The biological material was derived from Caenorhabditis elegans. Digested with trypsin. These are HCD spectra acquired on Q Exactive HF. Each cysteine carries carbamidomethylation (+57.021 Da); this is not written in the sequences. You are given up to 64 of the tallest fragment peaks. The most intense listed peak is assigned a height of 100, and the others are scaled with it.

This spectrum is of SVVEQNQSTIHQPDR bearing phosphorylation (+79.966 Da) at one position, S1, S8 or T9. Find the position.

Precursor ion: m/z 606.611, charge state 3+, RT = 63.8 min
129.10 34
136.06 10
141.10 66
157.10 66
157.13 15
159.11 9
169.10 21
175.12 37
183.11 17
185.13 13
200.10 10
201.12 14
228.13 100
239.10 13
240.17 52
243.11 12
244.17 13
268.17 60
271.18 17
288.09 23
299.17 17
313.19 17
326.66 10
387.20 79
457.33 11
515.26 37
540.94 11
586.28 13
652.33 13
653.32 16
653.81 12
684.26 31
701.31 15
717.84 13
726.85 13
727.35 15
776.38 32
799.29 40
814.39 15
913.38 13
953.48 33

S1 fits y12^2+ at 726.85, y13^2+ at 776.38 and y8 at 953.48; the alternative, S8, fails to. y12^2+ at 726.85, y13^2+ at 776.38 and y8 at 953.48 can be matched with the modification on S1, but not with it on T9. S1 bears the modification, and the peptide is S(ph)VVEQNQSTIHQPDR.

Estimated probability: 99%
Labelled peaks: y3 (387.20), b3-H3PO4 (268.17), y4 (515.26), y1 (175.12), y8 (953.48), y13^2+ (776.38), b2-H3PO4 (169.10), y11-H2O^2+ (653.32), y12^2+ iso1 (727.35), y12-H2O^2+ (717.84), y12^2+ (726.85), y11-NH3^2+ (653.81), y5^2+ (326.66)